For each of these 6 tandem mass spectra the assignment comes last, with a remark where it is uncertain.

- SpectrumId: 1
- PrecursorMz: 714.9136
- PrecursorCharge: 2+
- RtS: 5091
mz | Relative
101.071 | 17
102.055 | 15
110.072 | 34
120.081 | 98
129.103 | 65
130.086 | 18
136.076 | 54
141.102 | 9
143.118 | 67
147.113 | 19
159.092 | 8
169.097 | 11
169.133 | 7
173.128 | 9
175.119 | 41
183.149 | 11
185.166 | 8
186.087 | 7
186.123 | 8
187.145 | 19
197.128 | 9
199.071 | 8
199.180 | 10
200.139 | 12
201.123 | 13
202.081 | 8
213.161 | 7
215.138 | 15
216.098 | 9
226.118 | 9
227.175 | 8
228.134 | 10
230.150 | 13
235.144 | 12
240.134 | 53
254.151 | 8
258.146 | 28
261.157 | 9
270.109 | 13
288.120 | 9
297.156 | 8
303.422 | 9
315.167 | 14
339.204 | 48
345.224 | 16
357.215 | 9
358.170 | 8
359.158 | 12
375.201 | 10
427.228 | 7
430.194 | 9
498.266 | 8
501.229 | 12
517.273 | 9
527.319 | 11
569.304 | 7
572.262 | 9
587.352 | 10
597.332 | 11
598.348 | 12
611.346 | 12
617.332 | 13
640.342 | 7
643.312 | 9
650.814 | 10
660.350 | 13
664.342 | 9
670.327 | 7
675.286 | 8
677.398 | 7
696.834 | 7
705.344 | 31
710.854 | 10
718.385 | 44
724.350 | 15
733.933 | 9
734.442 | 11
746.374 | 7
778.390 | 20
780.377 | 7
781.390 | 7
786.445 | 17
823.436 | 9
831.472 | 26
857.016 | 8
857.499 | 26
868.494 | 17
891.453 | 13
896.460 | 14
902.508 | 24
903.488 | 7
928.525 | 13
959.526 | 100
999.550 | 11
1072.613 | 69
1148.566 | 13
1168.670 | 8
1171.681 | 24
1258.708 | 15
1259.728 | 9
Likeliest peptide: [Carbamidomethyl]-LSVLGAITSVQQR (0.85)
Molecular formula: C61H109N19O20
Explained intensity: 36%
Protein's organism: Homo sapiens
Residues the ladder does not order: S9-Q12
What each peak is: y9 (959.526); y10 (1072.613); a1 (143.118); b2-H2O (240.134); b3-H2O (339.204); y6 (718.385); y1 (175.119); b2 (258.146); y7 (831.472); y11 (1171.681); y8 (902.508); immonium Q (101.071); y12 (1258.708); internal-SVQ (315.167); y5 (617.332); a2 (230.150); b5 (527.319); b3 (357.215); internal-SVQ-H2O (297.156)

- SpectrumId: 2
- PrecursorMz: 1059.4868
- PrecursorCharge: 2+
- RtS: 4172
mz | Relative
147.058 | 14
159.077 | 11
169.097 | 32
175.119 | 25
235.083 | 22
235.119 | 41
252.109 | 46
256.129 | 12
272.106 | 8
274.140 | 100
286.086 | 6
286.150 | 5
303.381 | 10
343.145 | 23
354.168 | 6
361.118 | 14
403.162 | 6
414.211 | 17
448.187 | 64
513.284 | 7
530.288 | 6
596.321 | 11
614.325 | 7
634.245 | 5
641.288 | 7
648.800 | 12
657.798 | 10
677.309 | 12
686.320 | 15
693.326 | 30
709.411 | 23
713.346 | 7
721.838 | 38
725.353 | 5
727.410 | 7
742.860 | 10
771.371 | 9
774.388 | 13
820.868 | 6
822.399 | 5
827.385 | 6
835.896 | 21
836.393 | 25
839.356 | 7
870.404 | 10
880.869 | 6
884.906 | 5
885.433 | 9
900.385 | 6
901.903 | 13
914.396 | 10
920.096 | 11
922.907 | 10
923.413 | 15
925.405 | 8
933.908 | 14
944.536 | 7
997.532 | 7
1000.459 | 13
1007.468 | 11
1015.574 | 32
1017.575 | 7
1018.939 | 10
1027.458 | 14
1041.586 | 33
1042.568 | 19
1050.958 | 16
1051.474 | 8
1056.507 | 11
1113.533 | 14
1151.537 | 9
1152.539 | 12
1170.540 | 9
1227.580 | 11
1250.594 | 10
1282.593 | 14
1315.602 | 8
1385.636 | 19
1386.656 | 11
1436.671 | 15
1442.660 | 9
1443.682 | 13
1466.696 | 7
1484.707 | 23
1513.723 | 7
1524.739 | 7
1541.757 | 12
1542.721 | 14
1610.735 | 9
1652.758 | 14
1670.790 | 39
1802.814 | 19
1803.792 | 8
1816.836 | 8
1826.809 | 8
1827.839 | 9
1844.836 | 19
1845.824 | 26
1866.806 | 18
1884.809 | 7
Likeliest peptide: unassigned

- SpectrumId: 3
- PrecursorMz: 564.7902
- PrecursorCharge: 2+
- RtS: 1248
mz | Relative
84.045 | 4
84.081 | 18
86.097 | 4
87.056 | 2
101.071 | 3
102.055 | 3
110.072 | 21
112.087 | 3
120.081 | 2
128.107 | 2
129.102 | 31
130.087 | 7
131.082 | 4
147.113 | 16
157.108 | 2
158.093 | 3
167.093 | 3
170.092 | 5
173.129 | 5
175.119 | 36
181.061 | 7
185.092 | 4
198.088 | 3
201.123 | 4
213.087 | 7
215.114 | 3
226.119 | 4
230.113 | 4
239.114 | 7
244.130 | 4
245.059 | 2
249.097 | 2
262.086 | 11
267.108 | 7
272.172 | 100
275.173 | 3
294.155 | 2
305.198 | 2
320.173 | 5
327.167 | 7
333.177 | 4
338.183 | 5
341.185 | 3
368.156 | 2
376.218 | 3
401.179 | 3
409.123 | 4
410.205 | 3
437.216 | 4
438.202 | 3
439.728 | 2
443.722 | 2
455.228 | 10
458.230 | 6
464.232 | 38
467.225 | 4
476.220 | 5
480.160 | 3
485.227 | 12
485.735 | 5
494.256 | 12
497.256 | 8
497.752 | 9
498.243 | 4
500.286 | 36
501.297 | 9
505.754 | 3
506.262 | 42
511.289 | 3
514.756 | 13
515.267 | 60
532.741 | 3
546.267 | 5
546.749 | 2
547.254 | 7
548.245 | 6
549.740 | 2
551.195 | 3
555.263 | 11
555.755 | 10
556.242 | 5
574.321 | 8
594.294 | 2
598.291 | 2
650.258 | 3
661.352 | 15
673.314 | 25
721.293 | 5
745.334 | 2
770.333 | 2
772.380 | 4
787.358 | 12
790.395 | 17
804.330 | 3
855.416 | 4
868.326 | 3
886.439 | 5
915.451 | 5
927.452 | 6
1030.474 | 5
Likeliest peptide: VTHESPTTGAK isolated at M+1 (0.99)
Molecular formula: C47H78N14O18
Explained intensity: 29%
Protein's organism: Homo sapiens
Residues the ladder does not order: P6-T7, G9-A10
What each peak is: y9^2 (464.232); y1-H2O (129.102); immonium H (110.072); immonium K-NH3 (84.081); y8 (790.395); y1 (147.113); y7 (661.352); y10^2 (514.756); y9-H2O^2 (455.228); y6 (574.321); y1-NH3 (130.087); y9 (927.452); b3 (338.183); b3-H2O (320.173); a2 (173.129); b4 (467.225); y8-H2O (772.380); immonium E-H2O (84.045); internal-TGA (230.113); b2 (201.123); y3 (275.173); immonium E (102.055); y4 (376.218); y10-H2O^2 (505.754); internal-THE (368.156)

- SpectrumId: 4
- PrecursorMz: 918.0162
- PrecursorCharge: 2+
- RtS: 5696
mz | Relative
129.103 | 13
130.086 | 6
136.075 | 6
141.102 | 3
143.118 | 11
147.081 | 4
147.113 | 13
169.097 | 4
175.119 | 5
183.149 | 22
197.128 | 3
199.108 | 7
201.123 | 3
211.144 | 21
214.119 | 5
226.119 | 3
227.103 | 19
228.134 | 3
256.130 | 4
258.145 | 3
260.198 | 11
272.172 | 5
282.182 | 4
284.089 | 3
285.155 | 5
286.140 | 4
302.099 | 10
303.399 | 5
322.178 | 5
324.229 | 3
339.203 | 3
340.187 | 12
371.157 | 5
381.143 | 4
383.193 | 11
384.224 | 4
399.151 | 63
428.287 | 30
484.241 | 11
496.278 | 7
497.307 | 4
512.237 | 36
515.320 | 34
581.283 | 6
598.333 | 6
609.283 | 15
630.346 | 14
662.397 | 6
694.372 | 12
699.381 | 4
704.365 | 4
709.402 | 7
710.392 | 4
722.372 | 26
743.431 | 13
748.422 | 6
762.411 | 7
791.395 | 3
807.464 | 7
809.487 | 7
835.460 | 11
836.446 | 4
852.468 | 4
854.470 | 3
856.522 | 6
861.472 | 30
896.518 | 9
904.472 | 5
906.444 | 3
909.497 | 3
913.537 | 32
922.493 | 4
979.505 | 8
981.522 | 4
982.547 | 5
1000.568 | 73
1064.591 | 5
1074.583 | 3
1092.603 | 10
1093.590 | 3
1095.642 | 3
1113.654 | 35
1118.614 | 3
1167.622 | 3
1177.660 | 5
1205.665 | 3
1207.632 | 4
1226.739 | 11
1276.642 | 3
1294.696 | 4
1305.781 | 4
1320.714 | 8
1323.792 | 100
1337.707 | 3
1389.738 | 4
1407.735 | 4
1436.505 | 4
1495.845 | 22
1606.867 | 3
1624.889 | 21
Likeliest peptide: none found

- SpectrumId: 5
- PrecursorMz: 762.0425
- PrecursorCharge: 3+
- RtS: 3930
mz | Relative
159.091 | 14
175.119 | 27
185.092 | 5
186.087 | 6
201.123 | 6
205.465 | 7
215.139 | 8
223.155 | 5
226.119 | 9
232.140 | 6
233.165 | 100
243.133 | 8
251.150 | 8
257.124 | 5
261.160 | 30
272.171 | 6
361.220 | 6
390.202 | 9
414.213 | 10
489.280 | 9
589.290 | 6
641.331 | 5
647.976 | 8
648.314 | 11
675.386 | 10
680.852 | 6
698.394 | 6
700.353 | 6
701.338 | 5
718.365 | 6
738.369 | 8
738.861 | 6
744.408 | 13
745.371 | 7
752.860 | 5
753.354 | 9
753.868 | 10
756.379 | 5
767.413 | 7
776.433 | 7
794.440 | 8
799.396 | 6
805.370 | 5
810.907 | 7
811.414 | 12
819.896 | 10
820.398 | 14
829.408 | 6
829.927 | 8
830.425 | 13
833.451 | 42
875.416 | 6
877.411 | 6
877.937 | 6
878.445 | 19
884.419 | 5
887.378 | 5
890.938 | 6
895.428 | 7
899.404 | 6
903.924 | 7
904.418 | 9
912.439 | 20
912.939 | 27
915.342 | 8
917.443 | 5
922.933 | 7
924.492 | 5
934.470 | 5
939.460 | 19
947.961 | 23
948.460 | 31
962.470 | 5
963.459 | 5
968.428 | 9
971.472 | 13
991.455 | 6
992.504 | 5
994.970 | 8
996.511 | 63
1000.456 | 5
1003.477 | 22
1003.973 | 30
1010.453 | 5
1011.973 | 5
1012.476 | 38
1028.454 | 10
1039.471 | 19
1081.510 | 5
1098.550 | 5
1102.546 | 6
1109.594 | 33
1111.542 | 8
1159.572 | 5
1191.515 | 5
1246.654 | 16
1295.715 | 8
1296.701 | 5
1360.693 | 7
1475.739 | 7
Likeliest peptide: FIEAGQYN[Deamidated]NHLYGTSVQSVR (0.95)
Molecular formula: C101H150N28O33
Explained intensity: 62%
Protein's organism: Homo sapiens
Residues the ladder does not order: F1-I2, G5-Q6, S15-V16, S18-V19
What each peak is: a2 (233.165); y9 (996.511); y8 (833.451); y18^2 (1012.476); y10 (1109.594); y17^2 iso1 (948.460); b2 (261.160); y18-NH3^2 (1003.973); y16^2 iso1 (912.939); y1 (175.119); y17^2 (947.961); y18-H2O^2 (1003.477); y16^2 (912.439); y17-NH3^2 (939.460); y11 (1246.654); y14^2 iso1 (820.398); y14-H2O^2 iso1 (811.414); y6 (675.386); y14^2 (819.896); internal-HLY (414.213); b3 (390.202); y4 (489.280); y16-NH3^2 iso1 (904.418); internal-IE (243.133); internal-IE-CO (215.139); internal-HL (251.150); y13^2 (738.369); y7 (776.433); y13 (1475.739); y14-H2O^2 (810.907); y12 (1360.693); y16-NH3^2 (903.924); y3 (361.220); internal-GQ (186.087); y12^2 (680.852); y15-NH3^2 (875.416); internal-HL-CO (223.155); b14^2 (805.370); internal-AGQ (257.124)

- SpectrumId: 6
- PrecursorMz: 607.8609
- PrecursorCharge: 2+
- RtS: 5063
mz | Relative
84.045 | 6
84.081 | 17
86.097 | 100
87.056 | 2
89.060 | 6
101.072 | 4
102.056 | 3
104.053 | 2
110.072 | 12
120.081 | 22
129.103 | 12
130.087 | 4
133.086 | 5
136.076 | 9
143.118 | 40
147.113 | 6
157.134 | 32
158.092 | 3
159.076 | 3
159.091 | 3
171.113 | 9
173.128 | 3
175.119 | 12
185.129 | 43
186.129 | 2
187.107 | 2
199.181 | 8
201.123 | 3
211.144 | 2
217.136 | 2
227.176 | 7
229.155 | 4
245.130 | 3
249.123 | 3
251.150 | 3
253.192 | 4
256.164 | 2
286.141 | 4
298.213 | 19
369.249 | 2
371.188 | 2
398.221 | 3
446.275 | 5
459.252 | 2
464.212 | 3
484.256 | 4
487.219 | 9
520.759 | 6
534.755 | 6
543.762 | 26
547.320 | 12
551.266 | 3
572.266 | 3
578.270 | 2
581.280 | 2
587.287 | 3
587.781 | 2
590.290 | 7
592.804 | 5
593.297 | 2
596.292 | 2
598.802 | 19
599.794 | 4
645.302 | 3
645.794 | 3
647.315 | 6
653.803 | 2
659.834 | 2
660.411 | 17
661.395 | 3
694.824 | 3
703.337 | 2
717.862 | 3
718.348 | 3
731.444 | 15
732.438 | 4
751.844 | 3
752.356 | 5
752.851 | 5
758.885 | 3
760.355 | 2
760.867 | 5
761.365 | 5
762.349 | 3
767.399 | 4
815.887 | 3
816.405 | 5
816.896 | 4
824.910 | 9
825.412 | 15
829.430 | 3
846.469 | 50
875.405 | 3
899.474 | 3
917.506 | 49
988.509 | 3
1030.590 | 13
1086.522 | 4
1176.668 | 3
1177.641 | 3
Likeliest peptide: ALLAN[Deamidated]ALTSALR (0.99)
Molecular formula: C53H95N15O17
Explained intensity: 47%
Protein's organism: Homo sapiens
Residues the ladder does not order: A1-L2, S9-L11
What each peak is: immonium L/I (86.097); y8 (846.469); y9 (917.506); b2 (185.129); a2 (157.134); b3 (298.213); y6 (660.411); y7 (731.444); y10 (1030.590); y5 (547.320); y1 (175.119); internal-LL-CO (199.181); internal-LL (227.176); y4 (446.275); internal-SA (159.076); y1-NH3 (158.092); b4 (369.249)

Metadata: Sampled organism(s): Homo sapiens. Experimental condition: material: anti-Flag immunoprecipitate from whole-cell lysate; extract: Flag affinity pull-down, SDS-PAGE gel bands. Proteins were digested with trypsin. MS2 spectra: HCD, acquired on Q Exactive HF.